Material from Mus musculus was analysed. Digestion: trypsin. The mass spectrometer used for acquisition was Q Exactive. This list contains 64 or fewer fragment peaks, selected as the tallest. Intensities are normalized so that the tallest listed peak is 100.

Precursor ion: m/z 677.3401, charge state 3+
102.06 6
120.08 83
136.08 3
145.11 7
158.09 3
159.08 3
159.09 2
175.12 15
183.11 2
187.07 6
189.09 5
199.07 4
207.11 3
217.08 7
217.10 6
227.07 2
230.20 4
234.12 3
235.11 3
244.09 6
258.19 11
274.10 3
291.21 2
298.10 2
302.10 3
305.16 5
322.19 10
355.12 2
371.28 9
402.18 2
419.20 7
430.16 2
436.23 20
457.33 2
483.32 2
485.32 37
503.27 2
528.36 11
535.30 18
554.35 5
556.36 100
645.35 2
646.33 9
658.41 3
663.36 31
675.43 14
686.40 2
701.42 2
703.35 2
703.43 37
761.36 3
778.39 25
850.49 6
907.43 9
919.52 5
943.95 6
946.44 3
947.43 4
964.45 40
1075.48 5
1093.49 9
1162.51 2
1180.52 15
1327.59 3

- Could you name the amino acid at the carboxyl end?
  That is arginine (R).

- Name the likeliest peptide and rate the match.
  [iTRAQ4plex]-IINAFFSEGEDQVNFR, very high

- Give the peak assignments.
  immonium E 102.06, immonium F 120.08, intact tag 145.11, y1-NH3 158.09, int EG-CO 159.08, y1 175.12, int EG 187.07, int SE-CO 189.09, int SE-H2O 199.07, int FS-CO 207.11, int SE 217.08, int FS-H2O 217.10, a1 230.20, int FS 235.11, int DQ 244.09, b1 258.19, int SEG 274.10, int GED 302.10, y2-NH3 305.16, y2 322.19, b2 371.28, y3-NH3 419.20, int GEDQ 430.16, y3 436.23, a3 457.33, b3 485.32, a4 528.36, y4 535.30, b4 556.36, y5-NH3 646.33, y5 663.36, a5 675.43, b5-NH3 686.40, b5 703.43, y6-NH3 761.36, y6 778.39, b6 850.49, y7 907.43, b7-H2O 919.52, y8-H2O 946.44, y8-NH3 947.43, y8 964.45, y9-H2O 1075.48, y9 1093.49, y10-H2O 1162.51, y10 1180.52, y11 1327.59

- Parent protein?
  Calcineurin B homologous protein 1 (Chp1, P61022), residues 66 to 81.

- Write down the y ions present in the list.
  y1, y2, y3, y4, y5, y6, y7, y8, y9, y10 and y11.

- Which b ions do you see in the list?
  b1, b2, b3, b4, b5 and b6.